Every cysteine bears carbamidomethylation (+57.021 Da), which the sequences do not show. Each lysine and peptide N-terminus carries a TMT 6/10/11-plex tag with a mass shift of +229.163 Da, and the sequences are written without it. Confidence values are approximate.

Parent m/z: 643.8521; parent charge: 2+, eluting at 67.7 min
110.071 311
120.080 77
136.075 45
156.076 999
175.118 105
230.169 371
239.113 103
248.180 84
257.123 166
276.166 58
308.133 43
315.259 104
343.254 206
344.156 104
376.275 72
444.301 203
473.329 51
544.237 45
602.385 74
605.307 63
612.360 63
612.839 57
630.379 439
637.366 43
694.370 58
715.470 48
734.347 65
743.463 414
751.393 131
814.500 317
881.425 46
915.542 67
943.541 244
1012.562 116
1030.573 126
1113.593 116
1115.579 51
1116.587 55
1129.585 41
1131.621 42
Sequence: ITWLAESTH (prob. 0.99)
PTMs: only the fixed ones | Formula: C56[13C]4H92N13[15N]O17 | Calculated monoisotopic mass: 1285.6869 Da | Precursor error: +2.1 ppm | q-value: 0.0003 | Protein: Bifunctional glutamate/proline--tRNA ligase (Eprs1, Q8CGC7) | Protein positions: 607-615 | Protein's organism: Mus musculus | Residues whose order the peaks leave open: none
Peaks accounted for:
mz,ion
110.071,H immonium
156.076,y1
230.169,tag ion
239.113,y2-H2O
257.123,y2
315.259,a1
343.254,b1
344.156,y3
444.301,b2
544.237,y5
602.385,a3
630.379,b3
715.470,a4
743.463,b4
814.500,b5
915.542,a6
943.541,b6
1012.562,b7-H2O
1030.573,b7
1131.621,b8

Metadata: Species in the dataset: Homo sapiens and Mus musculus. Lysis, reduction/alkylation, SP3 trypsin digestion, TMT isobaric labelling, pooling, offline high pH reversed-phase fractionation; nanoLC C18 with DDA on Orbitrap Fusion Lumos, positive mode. The sample: method: TMT isobaric labelling, high pH reversed-phase fractionation, nanoLC-MS/MS DDA; fraction: fraction 3. Digested with trypsin. Fragmentation used: HCD.